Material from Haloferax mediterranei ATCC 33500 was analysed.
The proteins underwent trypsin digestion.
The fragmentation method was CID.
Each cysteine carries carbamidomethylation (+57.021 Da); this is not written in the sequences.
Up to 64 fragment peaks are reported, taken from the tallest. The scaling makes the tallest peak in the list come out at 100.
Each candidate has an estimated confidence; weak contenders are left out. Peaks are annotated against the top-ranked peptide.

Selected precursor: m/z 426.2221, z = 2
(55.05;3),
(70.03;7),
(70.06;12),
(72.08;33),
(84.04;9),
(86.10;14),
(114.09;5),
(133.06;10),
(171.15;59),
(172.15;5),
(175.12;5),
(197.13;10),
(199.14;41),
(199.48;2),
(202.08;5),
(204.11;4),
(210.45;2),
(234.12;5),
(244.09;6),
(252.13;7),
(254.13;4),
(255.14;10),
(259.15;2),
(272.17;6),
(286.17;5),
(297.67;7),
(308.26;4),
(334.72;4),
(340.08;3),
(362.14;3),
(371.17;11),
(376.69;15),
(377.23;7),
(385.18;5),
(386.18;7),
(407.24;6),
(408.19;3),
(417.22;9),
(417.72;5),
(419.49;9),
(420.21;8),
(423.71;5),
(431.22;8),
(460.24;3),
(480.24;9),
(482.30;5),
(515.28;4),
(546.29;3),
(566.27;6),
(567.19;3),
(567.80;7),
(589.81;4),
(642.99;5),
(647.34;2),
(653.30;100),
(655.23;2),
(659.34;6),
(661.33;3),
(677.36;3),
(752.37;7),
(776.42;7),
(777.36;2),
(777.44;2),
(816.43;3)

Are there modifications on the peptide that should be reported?
No, none.

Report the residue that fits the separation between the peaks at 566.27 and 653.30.
Gap of 87.03 observed, consistent with residue mass 87.03 for serine (S).

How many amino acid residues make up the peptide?
Its length is 7 residues.

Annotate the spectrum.
y5 = 653.30 | a2 = 171.15 | b2 = 199.14 | immonium V = 72.08 | y6++ = 376.69 | immonium P = 70.06 | y2-NH3 = 255.14 | p-H2O++ = 417.22 | b4-H2O = 431.22 | y3-NH3 = 386.18 | y6 = 752.37 | y4 = 566.27 | y2 = 272.17

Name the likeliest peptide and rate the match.
VVSYMPR - fairly high, 85%; else anything else - very low, 15%

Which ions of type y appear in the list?
y2, y4, y5 and y6.